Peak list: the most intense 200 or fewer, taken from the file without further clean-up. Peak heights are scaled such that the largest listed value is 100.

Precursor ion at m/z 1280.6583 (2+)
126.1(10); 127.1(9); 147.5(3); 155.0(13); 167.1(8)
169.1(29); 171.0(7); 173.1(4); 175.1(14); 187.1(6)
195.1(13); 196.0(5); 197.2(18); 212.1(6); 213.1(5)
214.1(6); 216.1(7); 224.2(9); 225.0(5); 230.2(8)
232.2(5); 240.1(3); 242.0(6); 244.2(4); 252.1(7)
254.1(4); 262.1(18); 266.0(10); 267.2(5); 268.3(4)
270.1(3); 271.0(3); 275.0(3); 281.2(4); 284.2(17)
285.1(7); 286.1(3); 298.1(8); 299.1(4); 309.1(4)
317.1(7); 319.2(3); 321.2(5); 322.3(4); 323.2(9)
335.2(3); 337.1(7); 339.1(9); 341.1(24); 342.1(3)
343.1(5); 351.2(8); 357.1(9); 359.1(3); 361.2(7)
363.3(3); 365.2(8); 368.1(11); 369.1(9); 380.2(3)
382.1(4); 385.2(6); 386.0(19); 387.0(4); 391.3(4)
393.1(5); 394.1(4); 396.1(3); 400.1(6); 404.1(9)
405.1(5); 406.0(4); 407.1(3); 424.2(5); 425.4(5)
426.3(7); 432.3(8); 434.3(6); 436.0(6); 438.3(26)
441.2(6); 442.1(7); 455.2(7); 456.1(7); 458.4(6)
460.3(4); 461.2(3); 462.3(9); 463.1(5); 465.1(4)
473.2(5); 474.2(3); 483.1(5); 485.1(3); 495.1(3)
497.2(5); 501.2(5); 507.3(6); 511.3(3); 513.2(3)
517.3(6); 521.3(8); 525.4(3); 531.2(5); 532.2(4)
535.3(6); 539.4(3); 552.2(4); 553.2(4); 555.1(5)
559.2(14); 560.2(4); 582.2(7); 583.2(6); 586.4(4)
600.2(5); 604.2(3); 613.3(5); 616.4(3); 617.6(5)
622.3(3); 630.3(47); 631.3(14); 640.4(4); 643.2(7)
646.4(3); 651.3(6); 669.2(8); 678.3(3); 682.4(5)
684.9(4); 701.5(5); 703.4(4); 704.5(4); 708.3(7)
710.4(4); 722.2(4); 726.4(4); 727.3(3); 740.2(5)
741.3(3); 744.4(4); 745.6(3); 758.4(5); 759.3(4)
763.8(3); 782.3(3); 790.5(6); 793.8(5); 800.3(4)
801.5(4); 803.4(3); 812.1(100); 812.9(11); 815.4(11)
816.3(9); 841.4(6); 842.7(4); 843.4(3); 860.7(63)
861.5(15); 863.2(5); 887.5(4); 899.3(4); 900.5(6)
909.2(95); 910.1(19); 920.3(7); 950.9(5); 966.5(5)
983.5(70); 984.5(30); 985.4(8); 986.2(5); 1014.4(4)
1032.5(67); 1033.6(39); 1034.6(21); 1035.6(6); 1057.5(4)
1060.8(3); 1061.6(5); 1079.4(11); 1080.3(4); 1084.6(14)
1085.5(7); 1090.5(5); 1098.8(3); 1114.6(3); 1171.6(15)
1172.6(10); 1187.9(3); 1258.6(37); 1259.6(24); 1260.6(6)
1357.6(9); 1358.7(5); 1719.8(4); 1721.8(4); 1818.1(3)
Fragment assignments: 812.1 y17++ | 909.2 y19++ | 983.5 y10 | 860.7 y18++ | 630.3 y6 | 1258.6 y13 | 984.5 y10 isotope | 1259.6 y13 isotope | 386.0 b5-H2O | 262.1 y2 | 1171.6 y12 | 631.3 y6 isotope | 1084.6 y11 | 175.1 b2 or y1 | 815.4 y8 | 1172.6 y12 isotope | 404.1 b5 | 1357.6 y14 | 432.3 y4 | 669.2 b8-H2O | 582.2 b7-H2O | 1085.5 y11 isotope | 361.2 y3 | 214.1 b3-H2O | 841.4 b10 | 501.2 b6 | 613.3 y6-NH3 | 1358.7 y14 isotope | 473.2 a6 | 600.2 b7 | 966.5 y10-NH3 | 758.4 y7 | 726.4 b9-H2O | 387.0 b5-H2O isotope | 1114.6 b13-H2O
Proposed peptide: SSGATPVSGPPPPAVSSTPAGQPTAVSR
Probability correct: 99%
Close rivals: n/a
PTMs: none; Elemental formula: C109H178N32O39; Calculated mass: 2559.2929 Da; Error: +3.6 ppm; Cleavages seen: 17 of 27; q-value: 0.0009; Protein: SRC kinase signaling inhibitor 1 (Srcin1, Q9QXY2); Protein positions: 654-681

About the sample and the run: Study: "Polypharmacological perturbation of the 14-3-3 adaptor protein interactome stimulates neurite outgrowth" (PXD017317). The sample comes from Rattus norvegicus. The sample: material: cortical neuron lysate; time: 7 days in vitro; extract: GST-14-3-3 epsilon pull-down. The digest was prepared with trypsin. MS/MS acquired on Orbitrap Fusion. Expect fragment mass errors of up to 0.5 m/z.